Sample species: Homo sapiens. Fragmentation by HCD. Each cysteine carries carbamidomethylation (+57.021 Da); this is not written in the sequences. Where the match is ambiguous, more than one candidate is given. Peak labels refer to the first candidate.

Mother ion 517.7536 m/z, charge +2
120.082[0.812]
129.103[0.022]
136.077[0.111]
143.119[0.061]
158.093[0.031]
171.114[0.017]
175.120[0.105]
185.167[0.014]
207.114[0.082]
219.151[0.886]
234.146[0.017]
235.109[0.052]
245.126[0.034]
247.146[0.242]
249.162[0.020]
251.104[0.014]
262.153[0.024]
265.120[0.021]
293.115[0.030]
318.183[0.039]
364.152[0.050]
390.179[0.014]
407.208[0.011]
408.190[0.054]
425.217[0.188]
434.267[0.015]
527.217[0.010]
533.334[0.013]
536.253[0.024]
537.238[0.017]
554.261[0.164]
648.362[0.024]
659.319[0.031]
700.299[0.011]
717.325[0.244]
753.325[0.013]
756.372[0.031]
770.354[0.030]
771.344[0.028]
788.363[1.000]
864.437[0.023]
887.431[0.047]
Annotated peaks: 175.120: y1, 262.153: y2, 425.217: y3, 554.261: y4, 717.325: y5, 788.363: y6, 887.431: y7, 247.146: b2, 318.183: b3, 158.093: y1-NH3, 245.126: y2-NH3, 407.208: y3-H2O, 408.190: y3-NH3, 536.253: y4-H2O, 537.238: y4-NH3, 700.299: y5-NH3, 770.354: y6-H2O, 219.151: a2, 143.119: int VA-CO, 171.114: int VA, 207.114: int AY-CO, 235.109: int AY, 251.104: int YS, 265.120: int YE-CO, 293.115: int YE, 364.152: int AYE, 527.217: int AYEY, 120.082: F immonium, 136.077: Y immonium
Sequence: FVAYEYSR 0.99
Chemical formula: C49H67N11O14
Mass error: +5.6 ppm
Backbone bonds with an ion: 7 of 7
From protein: Mitochondrial ornithine transporter 2 (SLC25A2, Q9BXI2)
Residues: 284-291
Organism: Homo sapiens
Measured neutral mass: 1033.493 Da